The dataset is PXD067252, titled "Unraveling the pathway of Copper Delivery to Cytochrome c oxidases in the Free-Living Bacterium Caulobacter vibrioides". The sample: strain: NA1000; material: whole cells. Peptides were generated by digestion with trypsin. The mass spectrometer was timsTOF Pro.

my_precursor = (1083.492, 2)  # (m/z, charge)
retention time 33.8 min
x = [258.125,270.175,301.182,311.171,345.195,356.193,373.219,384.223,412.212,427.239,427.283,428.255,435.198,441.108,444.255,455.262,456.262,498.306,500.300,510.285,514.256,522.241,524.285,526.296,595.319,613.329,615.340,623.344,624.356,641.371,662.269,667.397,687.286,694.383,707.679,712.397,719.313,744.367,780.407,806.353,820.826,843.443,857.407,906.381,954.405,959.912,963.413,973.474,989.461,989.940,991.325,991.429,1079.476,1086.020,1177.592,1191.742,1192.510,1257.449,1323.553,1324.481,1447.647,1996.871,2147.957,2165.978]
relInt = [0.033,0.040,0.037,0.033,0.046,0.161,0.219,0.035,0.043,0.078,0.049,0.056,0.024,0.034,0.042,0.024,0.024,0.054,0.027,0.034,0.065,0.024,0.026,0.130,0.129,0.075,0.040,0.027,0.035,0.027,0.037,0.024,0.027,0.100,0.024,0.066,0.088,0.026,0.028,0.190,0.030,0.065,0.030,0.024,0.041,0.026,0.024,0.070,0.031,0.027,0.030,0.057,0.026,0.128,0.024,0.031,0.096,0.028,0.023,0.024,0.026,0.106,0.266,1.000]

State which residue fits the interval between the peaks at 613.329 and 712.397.
Taking the difference yields 99.068, in agreement with valine (V), residue mass 99.068.

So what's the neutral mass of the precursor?
From (m/z − 1.00728) × 2 we get 2164.969 Da.

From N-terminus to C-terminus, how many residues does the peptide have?
22 residues.

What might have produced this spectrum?
AVAGGVASVMMNSGQSC[+57.0215]N[+0.9840]APTR (very strong, 99%)

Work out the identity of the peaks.
mz,ion
356.193,b5+
373.219,y3+
444.255,y4+
455.262,b6+
498.306,a7+
526.296,b7+
595.319,b8-H2O+
613.329,b8+
662.269,y12++
694.383,b9-H2O+
712.397,b9+
719.313,y6+
806.353,y7+
843.443,b10+
954.405,y19-NH3++
989.940,y20-NH3++
991.429,y9+
1192.510,y11+
1323.553,y12+
1447.647,b16+
2165.978,precursor+

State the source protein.
Aldehyde dehydrogenase (CCNA_00424, A0A0H3C6U9), residues 263 to 284.

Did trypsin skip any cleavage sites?
Zero missed sites.

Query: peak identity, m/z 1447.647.
The identity of the m/z 1447.647 peak is b16+: the first 16 residues (AVAGGVASVMMNSGQS), charge 1+.

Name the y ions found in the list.
y3, y4, y6, y7, y9, y11 and y12.